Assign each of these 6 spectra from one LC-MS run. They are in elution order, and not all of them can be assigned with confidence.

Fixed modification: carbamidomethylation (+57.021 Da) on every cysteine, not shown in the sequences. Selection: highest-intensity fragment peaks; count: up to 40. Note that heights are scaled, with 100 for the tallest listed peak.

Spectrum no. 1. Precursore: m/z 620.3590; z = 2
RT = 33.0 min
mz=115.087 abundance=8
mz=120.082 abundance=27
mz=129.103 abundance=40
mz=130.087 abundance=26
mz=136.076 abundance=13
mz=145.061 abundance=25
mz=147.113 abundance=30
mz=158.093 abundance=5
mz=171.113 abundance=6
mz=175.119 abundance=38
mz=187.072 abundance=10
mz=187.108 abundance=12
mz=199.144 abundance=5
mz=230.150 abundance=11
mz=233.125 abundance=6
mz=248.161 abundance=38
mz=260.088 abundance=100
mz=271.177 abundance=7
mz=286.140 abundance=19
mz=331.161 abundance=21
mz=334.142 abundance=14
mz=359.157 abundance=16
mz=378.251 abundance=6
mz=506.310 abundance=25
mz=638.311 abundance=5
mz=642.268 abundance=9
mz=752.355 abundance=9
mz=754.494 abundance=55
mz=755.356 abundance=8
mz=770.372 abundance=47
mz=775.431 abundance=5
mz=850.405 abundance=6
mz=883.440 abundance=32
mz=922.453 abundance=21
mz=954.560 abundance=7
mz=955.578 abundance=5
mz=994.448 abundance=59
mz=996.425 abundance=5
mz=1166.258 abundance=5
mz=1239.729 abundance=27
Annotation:
y1: 175.119
y6: 754.494
b2: 187.072
b3: 286.140
y1-NH3: 158.093
y2-NH3: 271.177
Best candidate: ADVAEPIKQLR (0.90)
PTMs: none; Precursor mass error: +4.2 ppm; Bonds covered: 4 of 10; Observed mass: 1238.703 Da

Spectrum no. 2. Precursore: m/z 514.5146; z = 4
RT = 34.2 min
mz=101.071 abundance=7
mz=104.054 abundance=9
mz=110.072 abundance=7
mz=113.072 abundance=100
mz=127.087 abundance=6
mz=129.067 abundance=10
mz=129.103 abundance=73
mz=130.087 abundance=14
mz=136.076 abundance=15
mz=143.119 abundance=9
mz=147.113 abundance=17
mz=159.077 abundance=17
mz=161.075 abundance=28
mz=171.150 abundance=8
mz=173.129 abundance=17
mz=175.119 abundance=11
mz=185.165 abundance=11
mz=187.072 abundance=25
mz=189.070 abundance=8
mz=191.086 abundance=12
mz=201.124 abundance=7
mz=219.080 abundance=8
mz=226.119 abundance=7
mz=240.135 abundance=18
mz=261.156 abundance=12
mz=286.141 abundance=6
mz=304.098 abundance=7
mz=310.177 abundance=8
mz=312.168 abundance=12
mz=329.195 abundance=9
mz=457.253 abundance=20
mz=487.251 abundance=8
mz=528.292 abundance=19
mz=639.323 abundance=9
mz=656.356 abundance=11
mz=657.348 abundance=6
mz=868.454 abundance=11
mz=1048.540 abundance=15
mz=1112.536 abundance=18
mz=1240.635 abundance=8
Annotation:
y1: 147.113
y8: 868.454
y10: 1112.536
y11: 1240.635
b2: 189.070
b3: 304.098
y1-H2O: 129.103
y1-NH3: 130.087
y4-NH3 2+: 201.124
y10-CH4SO: 1048.540
a2: 161.075
int DAV: 286.141
imm. M: 104.054
imm. H: 110.072
Best candidate: GMDAVVIEKPM[Oxidation]PDHTTAVK (0.90)
PTMs: oxidation on M11; Precursor mass error: +5.7 ppm; Bonds covered: 6 of 18; Observed mass: 2054.029 Da

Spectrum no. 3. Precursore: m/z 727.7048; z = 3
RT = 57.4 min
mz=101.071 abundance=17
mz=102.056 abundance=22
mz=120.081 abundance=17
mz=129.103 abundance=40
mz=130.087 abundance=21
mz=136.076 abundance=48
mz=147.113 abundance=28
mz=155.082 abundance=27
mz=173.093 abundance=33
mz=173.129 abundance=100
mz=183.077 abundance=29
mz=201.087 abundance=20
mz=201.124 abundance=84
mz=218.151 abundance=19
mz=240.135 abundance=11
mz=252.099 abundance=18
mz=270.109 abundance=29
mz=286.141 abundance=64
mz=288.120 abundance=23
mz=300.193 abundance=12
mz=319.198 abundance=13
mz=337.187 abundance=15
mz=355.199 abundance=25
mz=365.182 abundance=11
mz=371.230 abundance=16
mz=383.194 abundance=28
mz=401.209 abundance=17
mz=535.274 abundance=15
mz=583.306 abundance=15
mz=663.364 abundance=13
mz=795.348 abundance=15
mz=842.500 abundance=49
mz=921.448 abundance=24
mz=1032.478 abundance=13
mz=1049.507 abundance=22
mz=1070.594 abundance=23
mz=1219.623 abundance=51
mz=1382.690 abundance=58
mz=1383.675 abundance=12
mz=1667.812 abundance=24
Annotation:
y1: 147.113
y2: 218.151
y3: 319.198
y5: 535.274
y6: 663.364
y8: 921.448
y9: 1049.507
y11: 1219.623
y12: 1382.690
y15: 1667.812
b2: 201.087
b3: 288.120
b4: 401.209
y1-H2O: 129.103
y1-NH3: 130.087
y2-NH3: 201.124
y9-NH3: 1032.478
b2-H2O: 183.077
b3-H2O: 270.109
b4-H2O: 383.194
a1: 102.056
a2: 173.093
int LGD: 286.141
int SLLG: 371.230
imm. Q: 101.071
imm. Y: 136.076
Best candidate: EASLLGDIYGLQEEKSETAK (0.99)
PTMs: none; Precursor mass error: +3.5 ppm; Bonds covered: 13 of 19; Observed mass: 2180.093 Da

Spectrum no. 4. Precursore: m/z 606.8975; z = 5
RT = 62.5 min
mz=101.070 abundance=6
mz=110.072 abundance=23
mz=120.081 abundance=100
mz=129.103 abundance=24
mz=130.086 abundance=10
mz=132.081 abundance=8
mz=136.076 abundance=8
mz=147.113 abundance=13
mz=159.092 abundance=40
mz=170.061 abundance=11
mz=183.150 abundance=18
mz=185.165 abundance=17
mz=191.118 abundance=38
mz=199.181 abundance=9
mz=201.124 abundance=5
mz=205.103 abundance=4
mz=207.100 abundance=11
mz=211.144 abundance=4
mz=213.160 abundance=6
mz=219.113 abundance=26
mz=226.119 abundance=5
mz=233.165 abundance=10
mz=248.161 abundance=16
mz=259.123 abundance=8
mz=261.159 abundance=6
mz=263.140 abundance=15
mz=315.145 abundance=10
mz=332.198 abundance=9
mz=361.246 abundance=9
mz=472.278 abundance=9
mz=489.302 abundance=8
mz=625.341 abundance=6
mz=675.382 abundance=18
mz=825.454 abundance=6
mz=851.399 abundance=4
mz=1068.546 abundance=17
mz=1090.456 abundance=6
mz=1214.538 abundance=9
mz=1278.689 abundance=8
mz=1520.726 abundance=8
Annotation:
y5: 625.341
y7: 825.454
y10: 1068.546
y12: 1278.689
b10: 1214.538
imm. Q: 101.070
imm. H: 110.072
imm. F: 120.081
Best candidate: HSDNKIDFQEFMIM[Oxidation]PLGADSIHEAIR (0.30) or HSDNKIDFQEFM[Oxidation]IMPLGADSIHEAIR (0.30) or anything else (0.40)
Observed mass: 3029.451 Da

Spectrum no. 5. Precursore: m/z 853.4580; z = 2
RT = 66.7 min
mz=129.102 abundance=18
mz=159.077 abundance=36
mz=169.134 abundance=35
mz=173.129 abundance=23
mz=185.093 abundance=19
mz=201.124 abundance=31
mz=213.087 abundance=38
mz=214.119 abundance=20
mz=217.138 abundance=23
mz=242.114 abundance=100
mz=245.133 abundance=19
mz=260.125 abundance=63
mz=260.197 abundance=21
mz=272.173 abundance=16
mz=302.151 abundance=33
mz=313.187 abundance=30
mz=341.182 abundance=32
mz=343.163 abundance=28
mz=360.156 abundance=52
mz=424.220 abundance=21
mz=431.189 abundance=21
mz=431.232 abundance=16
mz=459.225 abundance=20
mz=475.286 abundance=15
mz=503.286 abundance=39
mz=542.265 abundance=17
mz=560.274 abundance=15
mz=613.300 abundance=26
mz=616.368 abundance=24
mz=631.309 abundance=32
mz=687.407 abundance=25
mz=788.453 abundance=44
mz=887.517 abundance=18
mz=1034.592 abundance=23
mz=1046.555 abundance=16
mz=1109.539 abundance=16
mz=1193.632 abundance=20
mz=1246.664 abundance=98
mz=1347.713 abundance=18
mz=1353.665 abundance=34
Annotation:
y2: 260.197
y4: 503.286
y5: 616.368
y6: 687.407
y7: 788.453
y8: 887.517
y9: 1034.592
y11: 1246.664
y12: 1347.713
b2: 159.077
b3: 260.125
y1-H2O: 129.102
b3-H2O: 242.114
b4-H2O: 341.182
int TV-CO: 173.129
int PD-CO: 185.093
int TV: 201.124
int PD: 213.087
int PDF: 360.156
int PDFV: 459.225
int PDFVT: 560.274
int PDFVTA: 631.309
Best candidate: TGTVTPDFVTAINELK (0.99)
PTMs: none; Precursor mass error: +4.7 ppm; Bonds covered: 11 of 15; Observed mass: 1704.901 Da

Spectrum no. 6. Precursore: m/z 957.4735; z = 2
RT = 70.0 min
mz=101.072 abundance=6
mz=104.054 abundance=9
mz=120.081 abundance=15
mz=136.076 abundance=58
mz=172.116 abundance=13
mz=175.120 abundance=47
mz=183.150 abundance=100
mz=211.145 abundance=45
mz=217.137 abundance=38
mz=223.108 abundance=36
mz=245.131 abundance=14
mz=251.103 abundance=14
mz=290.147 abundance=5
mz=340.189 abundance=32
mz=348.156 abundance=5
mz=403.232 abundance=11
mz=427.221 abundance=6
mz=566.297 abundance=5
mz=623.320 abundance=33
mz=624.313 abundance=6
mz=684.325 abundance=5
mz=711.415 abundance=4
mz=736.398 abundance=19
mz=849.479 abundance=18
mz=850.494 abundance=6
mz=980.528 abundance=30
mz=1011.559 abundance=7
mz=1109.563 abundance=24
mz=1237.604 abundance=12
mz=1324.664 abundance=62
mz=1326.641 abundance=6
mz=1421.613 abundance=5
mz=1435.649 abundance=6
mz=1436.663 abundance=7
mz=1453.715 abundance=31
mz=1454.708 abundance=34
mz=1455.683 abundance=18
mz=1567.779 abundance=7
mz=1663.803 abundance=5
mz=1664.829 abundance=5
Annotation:
y1: 175.120
y2: 290.147
y3: 403.232
y4: 566.297
y5: 623.320
y6: 736.398
y7: 849.479
y8: 980.528
y9: 1109.563
y11: 1324.664
y12: 1453.715
b2: 251.103
b3: 348.156
y12-NH3: 1436.663
a2: 223.108
int PI-CO: 183.150
int PI: 211.145
int ML-CO: 217.137
int ML: 245.131
int PIE: 340.189
int PIES: 427.221
int PIESQE: 684.325
imm. Q: 101.072
imm. M: 104.054
imm. Y: 136.076
y12 isotope: 1454.708
Best candidate: SYPIESQEMLLGYLDR (0.99)
PTMs: none; Precursor mass error: +4.4 ppm; Bonds covered: 13 of 15; Observed mass: 1912.932 Da

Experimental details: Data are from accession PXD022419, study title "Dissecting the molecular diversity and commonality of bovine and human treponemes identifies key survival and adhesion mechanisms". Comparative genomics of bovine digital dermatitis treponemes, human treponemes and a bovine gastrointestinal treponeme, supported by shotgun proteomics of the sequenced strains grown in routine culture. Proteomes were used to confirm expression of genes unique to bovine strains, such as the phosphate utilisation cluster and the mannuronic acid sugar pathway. Experimental condition: material: cell pellet. Peptides were produced with trypsin as the protease. MS/MS acquired on Q Exactive.